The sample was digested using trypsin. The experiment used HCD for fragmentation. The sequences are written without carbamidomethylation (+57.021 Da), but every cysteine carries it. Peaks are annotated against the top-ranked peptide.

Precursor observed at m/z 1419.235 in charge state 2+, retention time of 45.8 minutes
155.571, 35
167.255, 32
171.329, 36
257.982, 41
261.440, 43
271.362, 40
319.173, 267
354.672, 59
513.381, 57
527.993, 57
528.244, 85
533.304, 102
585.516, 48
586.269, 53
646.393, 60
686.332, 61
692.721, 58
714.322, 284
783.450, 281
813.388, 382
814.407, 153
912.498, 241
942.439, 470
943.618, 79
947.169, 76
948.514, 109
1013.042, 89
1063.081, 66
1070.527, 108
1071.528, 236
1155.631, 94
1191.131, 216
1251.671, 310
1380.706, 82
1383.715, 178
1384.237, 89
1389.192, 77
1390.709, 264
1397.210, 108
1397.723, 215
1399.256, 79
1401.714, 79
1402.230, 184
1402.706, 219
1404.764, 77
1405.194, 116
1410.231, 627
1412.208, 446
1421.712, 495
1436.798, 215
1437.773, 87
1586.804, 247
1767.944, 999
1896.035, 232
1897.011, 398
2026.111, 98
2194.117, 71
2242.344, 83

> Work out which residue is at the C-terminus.
Residue: arginine (R).

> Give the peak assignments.
y3+ (319.173); y5+ (533.304); y6+ (646.393); y7+ (783.450); y8+ (912.498); y11+ (1251.671); y13+ (1436.798); y16+ (1767.944); y17+ (1896.035); y17++ (948.514); y18++ (1013.042); y20++ (1155.631); y21++ (1191.131); y24++ (1383.715); b5+ (528.244); b6+ (714.322); b7+ (813.388); b8+ (942.439); b9+ (1070.527); b14+ (1586.804); a6+ (686.332); parent-H2O++ (1410.231)

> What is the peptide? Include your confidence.
AQQEAWVEKPSFGKPLEEHLTISGR (0.99)